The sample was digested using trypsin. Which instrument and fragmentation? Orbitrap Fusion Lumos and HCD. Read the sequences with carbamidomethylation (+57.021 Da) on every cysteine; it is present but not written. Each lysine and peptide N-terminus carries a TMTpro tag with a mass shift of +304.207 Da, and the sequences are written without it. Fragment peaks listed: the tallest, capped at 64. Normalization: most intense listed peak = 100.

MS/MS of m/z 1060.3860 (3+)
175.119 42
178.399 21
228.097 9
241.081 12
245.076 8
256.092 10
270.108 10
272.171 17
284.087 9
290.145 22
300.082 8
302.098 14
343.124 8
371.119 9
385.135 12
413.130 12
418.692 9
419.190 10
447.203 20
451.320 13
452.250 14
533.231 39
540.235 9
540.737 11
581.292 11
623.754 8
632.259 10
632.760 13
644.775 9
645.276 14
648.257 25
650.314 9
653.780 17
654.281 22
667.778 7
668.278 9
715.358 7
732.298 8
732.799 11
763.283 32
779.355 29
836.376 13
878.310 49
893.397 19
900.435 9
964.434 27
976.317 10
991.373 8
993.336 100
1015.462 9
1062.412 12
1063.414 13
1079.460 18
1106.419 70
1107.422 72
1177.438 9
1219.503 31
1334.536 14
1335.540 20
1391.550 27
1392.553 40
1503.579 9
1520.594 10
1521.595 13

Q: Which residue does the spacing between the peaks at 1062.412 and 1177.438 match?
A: The gap is 115.026, which matches aspartate (D), residue mass 115.027.

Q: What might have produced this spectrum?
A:
#1 M(+15.99)ES(+79.97)EGGADDS(+79.97)AEEGDLLDDDDNEDR - 0.99

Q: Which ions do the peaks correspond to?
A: 175.119 is y1; 245.076 is int. ED; 290.145 is y2; 302.098 is int. ADD; 419.190 is y3; 452.250 is b1; 533.231 is y4; 581.292 is b2; 648.257 is y5; 650.314 is b3-H3PO4; 763.283 is y6; 779.355 is b4-H3PO4; 836.376 is b5-H3PO4; 878.310 is y7; 893.397 is b6-H3PO4; 964.434 is b7-H3PO4; 976.317 is y8-NH3; 991.373 is b6; 993.336 is y8; 1062.412 is b7; 1063.414 is b7 13C; 1079.460 is b8-H3PO4; 1106.419 is y9; 1107.422 is y9 13C; 1177.438 is b8; 1219.503 is y10; 1334.536 is y11; 1335.540 is y11 13C; 1391.550 is y12; 1392.553 is y12 13C; 1503.579 is y13-NH3; 1520.594 is y13; 1521.595 is y13 13C